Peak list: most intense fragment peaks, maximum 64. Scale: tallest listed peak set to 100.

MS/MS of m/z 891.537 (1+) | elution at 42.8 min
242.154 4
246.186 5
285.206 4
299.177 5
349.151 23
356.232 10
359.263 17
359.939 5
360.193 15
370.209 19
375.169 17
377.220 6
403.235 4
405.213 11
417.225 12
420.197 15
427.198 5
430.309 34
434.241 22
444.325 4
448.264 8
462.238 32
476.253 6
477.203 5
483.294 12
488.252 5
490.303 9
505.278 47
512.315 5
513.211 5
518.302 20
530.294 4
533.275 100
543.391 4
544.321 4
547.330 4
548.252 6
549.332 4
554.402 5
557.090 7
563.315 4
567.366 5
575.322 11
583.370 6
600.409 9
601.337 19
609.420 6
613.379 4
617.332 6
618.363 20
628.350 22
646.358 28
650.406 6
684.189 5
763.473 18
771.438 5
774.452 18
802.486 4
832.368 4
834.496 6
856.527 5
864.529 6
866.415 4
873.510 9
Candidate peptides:
#1 GAYGLALKV, 95%
Modified residues: none; Elemental formula: C42H70N10O11; Intensity explained: 57%; Bond coverage: 8 of 8; From protein: Tensin-2 (TNS2, Q63HR2); Residues: 1172-1180; Organism: Homo sapiens; Measured neutral mass: 890.530 Da
Peak identities: 533.275 [b6], 505.278 [a6], 430.309 [y4], 462.238 [b5], 646.358 [b7], 349.151 [b4], 628.350 [b7-H2O], 434.241 [a5], 618.363 [a7], 763.473 [y7], 774.452 [b8], 359.263 [y3], 405.213 [internal AYGL], 600.409 [y6], 873.510 [p-H2O], 834.496 [y8], 583.370 [y6-NH3], 246.186 [y2], 543.391 [y5], 242.154 [internal GLA]

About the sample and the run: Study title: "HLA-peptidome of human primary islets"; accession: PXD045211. Organism(s): Homo sapiens. Recorded for this sample: material: pancreatic islets; clinical group: non-diabetic donor; treatment: none (untreated); extract: HLA class I-bound peptides (W6/32 immunoprecipitation). No protease digestion was performed before the peptides were measured. Instrument: timsTOF SCP.